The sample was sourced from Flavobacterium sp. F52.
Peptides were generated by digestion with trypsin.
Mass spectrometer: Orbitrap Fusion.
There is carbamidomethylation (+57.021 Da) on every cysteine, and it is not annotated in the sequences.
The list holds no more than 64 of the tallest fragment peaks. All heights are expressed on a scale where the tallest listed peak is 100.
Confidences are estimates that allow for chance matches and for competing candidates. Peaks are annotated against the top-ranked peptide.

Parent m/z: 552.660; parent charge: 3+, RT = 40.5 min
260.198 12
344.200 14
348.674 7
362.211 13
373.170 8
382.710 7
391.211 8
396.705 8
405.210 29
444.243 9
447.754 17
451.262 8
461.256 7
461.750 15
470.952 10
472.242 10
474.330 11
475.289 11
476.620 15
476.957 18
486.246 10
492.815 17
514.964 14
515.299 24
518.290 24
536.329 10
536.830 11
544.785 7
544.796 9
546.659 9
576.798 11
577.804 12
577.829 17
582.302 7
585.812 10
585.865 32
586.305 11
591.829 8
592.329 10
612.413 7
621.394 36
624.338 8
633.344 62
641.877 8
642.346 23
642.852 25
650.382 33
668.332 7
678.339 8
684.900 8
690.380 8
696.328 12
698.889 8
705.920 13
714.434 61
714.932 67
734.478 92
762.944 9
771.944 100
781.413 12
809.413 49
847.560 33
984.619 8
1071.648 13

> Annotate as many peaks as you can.
ion	m/z
y2	260.20
y4	474.33
y5	621.39
y6	734.48
y7	847.56
y8	984.62
y8^2	492.82
y9	1071.65
y9^2	536.33
y10^2	585.87
y11^2	650.38
y12^2	714.43
y12^3	476.62
y13^2	771.94
y13^3	514.96
b4	486.25
b7	809.41
b7^2	405.21
b8^2	461.75
b9^2	518.29
b10^2	591.83
b11^2	642.35
b12^2	698.89
y11-NH3^2	641.88
y12-NH3^2	705.92
y13-H2O^2	762.94
b11-H2O^2	633.34
b12-NH3^2	690.38
a7	781.41
precursor-H2O^3	546.66
DKE internal	373.17
KEVS internal	444.24
SHII internal	451.26
IIFT internal	475.29
y12^3 M+1	476.96
y13^3 M+1	515.30
y9^2 M+1	536.83
b10^2 M+1	592.33
b11^2 M+1	642.85
y12^2 M+1	714.93

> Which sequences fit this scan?
IDKEVSHIIFTIIK [confident, 99%]